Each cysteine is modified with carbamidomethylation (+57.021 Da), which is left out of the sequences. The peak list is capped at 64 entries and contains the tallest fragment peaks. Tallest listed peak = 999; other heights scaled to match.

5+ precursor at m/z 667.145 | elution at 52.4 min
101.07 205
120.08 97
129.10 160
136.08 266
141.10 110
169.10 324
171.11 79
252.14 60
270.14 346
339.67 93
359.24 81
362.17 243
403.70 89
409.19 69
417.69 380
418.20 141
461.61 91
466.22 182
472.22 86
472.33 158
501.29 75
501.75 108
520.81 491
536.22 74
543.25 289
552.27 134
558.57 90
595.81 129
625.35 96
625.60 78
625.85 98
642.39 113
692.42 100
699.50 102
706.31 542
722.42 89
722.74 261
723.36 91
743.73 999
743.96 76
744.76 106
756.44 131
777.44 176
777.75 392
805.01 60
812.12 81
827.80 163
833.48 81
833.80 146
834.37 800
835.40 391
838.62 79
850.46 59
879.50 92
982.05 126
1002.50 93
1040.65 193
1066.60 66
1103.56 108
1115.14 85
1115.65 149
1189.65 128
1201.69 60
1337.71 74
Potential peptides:
1. QREEYQPATPGLGM[+15.9949]FVEVKDPEDKVILAR | fairly high, 90%
PTMs: oxidation on M14 | Chemical formula: C147H235N39O47S | Explained intensity: 53% | Protein: Transmembrane emp24 domain-containing protein 9 (TMED9, Q9BVK6) | Position in protein: 72-100 | Organism: Homo sapiens | Precursor neutral mass: 3330.689 Da | Residues whose order the peaks leave open: Q1-E4, A8-T9, P10-M14, F15-E17, V18-D20, P21-V25, L27-R29
Matched peaks:
101.07 205 a(1)
120.08 97 immonium F
129.10 160 unassigned
136.08 266 immonium Y
141.10 110 internal-PA-CO
169.10 324 internal-PA
171.11 79 internal-GL
252.14 60 internal-PAT-H2O
270.14 346 internal-PAT
339.67 93 unassigned
359.24 81 y(3)
362.17 243 unassigned
403.70 89 unassigned
409.19 69 b(6)-NH3(2+)
417.69 380 b(6)(2+)
418.20 141 unassigned
461.61 91 y(12)(3+)
466.22 182 b(7)(2+)
472.22 86 internal-PGLGM[+15.9949]
472.33 158 y(4)
501.29 75 unassigned
501.75 108 unassigned
520.81 491 y(9)(2+)
536.22 74 unassigned
543.25 289 b(4)
552.27 134 b(9)(2+)
558.57 90 unassigned
595.81 129 unassigned
625.35 96 unassigned
625.60 78 unassigned
625.85 98 unassigned
642.39 113 unassigned
692.42 100 unassigned
699.50 102 unassigned
706.31 542 b(5)
722.42 89 unassigned
722.74 261 unassigned
723.36 91 unassigned
743.73 999 y(20)(3+)
743.96 76 unassigned
744.76 106 unassigned
756.44 131 unassigned
777.44 176 unassigned
777.75 392 unassigned
805.01 60 unassigned
812.12 81 unassigned
827.80 163 unassigned
833.48 81 unassigned
833.80 146 unassigned
834.37 800 b(6)
835.40 391 unassigned
838.62 79 unassigned
850.46 59 unassigned
879.50 92 y(15)(2+)
982.05 126 unassigned
1002.50 93 unassigned
1040.65 193 unassigned
1066.60 66 unassigned
1103.56 108 unassigned
1115.14 85 unassigned
1115.65 149 unassigned
1189.65 128 unassigned
1201.69 60 unassigned
1337.71 74 unassigned

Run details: Sample origin: Homo sapiens. Peptides were generated by digestion with trypsin. The data were collected using HCD fragmentation.